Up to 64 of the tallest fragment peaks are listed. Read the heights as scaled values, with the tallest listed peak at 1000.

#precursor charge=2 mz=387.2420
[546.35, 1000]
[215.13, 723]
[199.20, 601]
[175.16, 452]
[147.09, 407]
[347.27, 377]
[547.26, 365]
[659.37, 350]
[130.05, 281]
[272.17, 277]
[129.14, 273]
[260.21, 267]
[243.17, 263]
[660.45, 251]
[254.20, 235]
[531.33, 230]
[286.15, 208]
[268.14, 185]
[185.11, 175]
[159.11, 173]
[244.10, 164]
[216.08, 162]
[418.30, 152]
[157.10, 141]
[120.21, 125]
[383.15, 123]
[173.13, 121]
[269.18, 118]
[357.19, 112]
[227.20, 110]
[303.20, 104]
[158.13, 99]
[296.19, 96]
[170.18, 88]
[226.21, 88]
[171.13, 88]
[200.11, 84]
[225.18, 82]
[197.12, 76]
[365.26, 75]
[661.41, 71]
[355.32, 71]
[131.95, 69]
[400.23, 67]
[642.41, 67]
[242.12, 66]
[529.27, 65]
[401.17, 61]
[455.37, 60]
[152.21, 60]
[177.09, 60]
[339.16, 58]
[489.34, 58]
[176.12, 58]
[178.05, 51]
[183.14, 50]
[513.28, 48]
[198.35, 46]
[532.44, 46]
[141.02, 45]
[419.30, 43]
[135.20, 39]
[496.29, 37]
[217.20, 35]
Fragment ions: 147.09 [y1] | 260.21 [y2] | 347.27 [y3] | 418.30 [y4] | 531.33 [y5] | 660.45 [y6] | 243.17 [b2] | 129.14 [y1-H2O] | 400.23 [y4-H2O] | 513.28 [y5-H2O] | 642.41 [y6-H2O] | 225.18 [b2-H2O] | 496.29 [b5-H2O] | 215.13 [a2] | 419.30 [y4 isotope] | 532.44 [y5 isotope] | 661.41 [y6 isotope]
Top candidate: LELASLK
Confidence: firm, 99%
Other possibilities: nothing close
Monoisotopic mass: 772.4695 Da
Mass error: -0.0 ppm
Explained intensity: 32%
Bond coverage: 6 of 6
Protein: Dipeptidase pepE (pepE, I7GCC9)
Measured neutral mass: 772.469 Da
Order not shown by the fragments: none

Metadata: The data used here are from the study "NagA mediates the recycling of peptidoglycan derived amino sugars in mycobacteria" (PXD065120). The sample was sourced from Mycolicibacterium smegmatis. Experimental condition: material: whole cells; medium: Middlebrook 7H9; time: mid-exponential phase (OD600 0.8); genotype: wild type. The peptides come from proteins digested with trypsin. Which instrument? Orbitrap Fusion. Low-resolution MS/MS; allow 0.5 m/z on fragment masses.